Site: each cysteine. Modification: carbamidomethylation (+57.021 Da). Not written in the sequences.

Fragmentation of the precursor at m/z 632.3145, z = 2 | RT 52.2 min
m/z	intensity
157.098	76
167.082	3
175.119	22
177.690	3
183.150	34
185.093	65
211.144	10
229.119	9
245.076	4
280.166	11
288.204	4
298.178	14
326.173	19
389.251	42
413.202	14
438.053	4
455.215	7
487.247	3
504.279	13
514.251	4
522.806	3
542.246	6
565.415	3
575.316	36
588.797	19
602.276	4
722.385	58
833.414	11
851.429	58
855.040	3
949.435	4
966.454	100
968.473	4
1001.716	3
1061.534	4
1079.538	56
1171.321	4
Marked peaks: y1 +R (175.119); y2 +L (288.204); y3 +T (389.251); y4 +D (504.279); y5 +A (575.316); y6 +F (722.385); y7 +E (851.429); y8 +D (966.454); y9 +L (1079.538); y10²⁺ +P (588.797); b2 +SP (185.093); b3 +L (298.178); b4 +D (413.202); b5 +E (542.246); y4-NH3 (487.247); y7-H2O (833.414); y8-NH3 (949.435); y9-H2O (1061.534); b2-H2O (167.082); b3-H2O (280.166); a2 (157.098); a5 (514.251); int. PL-CO (183.150); int. PL (211.144); int. LD (229.119); int. DE (245.076); int. PLD (326.173); int. PLDE (455.215)
Candidate peptides:
  SPLDEFADTLR (confidence 0.99)
PTMs: none
Chemical formula: C55H86N14O20
Monoisotopic mass: 1262.6143 Da
Precursor mass error: +0.1 ppm
Intensity explained: 96%
Bond coverage: 10 of 10
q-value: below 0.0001
Protein: Small ribosomal subunit protein uS5 (FUG_LOCUS289739, A0A2H3FY04)
Location: 242-252
Organism: Gibberella zeae
Observed mass: 1262.614 Da
Order not fixed by the main ion series: none

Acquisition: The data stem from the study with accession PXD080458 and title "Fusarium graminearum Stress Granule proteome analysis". The sample analysed here came from Fusarium graminearum. Experimental condition: extract: stress granule-enriched fraction. Digestion enzyme: trypsin. The data come from Q Exactive.